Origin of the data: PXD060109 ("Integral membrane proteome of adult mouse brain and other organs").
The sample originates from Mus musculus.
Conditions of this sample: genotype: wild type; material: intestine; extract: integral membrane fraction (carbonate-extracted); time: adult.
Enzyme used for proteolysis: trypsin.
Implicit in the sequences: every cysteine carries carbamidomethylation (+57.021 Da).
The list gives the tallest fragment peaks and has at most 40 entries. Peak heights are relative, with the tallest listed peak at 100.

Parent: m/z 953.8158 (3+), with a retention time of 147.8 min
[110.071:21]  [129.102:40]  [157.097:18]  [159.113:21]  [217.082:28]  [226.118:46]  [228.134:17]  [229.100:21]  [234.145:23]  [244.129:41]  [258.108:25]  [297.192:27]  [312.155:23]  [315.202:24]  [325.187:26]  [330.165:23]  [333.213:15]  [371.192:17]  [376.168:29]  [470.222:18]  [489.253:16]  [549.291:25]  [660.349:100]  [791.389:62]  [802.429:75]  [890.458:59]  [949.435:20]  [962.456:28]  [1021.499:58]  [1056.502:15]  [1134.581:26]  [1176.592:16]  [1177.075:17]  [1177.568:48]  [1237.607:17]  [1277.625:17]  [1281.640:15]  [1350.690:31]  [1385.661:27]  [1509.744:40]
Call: AGCTLCGYLKLLPMFLMVMPGMISR - 90%
Mods: only the fixed ones
Molecular formula: C127H211N31O31S6
Calculated mass: 2858.4212 Da
Error: +1.5 ppm
Intensity explained: 37%
Measured neutral mass: 2858.426 Da
Labelled peaks:
ion	m/z
y6	660.349
y7	791.389
y8	890.458
y9	1021.499
y10	1134.581
y11	1281.640
y13	1509.744
b11	1237.607
b12	1350.690
y4-NH3	489.253
internal PMF	376.168
Probably mixed in: VGSVQELSELSETVLETLHDAMHETLCPGVTDVSK, 4+, precursor 953.47. Ions: b2 157.097, y2 234.145, b3 244.129, y3 333.213, y5 549.291, y8 802.429, y9 962.456, y11 1176.592